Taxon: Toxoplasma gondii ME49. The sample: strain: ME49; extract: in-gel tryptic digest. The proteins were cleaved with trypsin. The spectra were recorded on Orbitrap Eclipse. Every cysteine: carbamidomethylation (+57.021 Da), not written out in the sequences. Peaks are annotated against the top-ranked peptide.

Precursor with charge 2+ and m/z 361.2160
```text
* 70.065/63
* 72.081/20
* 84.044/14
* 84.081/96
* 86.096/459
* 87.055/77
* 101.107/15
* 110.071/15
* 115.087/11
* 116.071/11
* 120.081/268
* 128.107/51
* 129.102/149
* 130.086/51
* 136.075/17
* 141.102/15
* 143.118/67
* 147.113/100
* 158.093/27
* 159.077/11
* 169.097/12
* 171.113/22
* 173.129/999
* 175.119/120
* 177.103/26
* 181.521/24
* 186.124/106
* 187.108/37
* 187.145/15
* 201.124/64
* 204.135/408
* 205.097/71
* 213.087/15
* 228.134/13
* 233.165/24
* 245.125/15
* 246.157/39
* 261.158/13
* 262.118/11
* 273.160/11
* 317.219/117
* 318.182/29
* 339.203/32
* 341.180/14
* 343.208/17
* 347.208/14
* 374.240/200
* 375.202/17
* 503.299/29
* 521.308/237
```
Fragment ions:
147.11: y1
204.14: y2
317.22: y3
374.24: y4
521.31: y5
261.16: y5++
201.12: b2
129.10: y1-H2O
130.09: y1-NH3
186.12: y2-H2O
187.11: y2-NH3
173.13: a2
143.12: internal-GL-CO
171.11: internal-GL
177.10: internal-FG-CO
205.10: internal-FG
228.13: internal-GLG
318.18: internal-LFG
375.20: internal-FGLG
84.08: immonium K-NH3
86.10: immonium L/I
101.11: immonium K
120.08: immonium F
Matches:
* SLFGLGK (prob. 0.99)
PTMs: none
Molecular formula: C34H56N8O9
Calculated mass: 720.4170 Da
Precursor error: +0.6 ppm
Explained intensity: 83%
Cleavages seen: 5 of 6
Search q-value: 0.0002
Protein: Kelch repeat-containing protein (TGME49_229000, A0A125YP46)
Taxon: Toxoplasma gondii
Order not fixed by the main ion series: S1-L2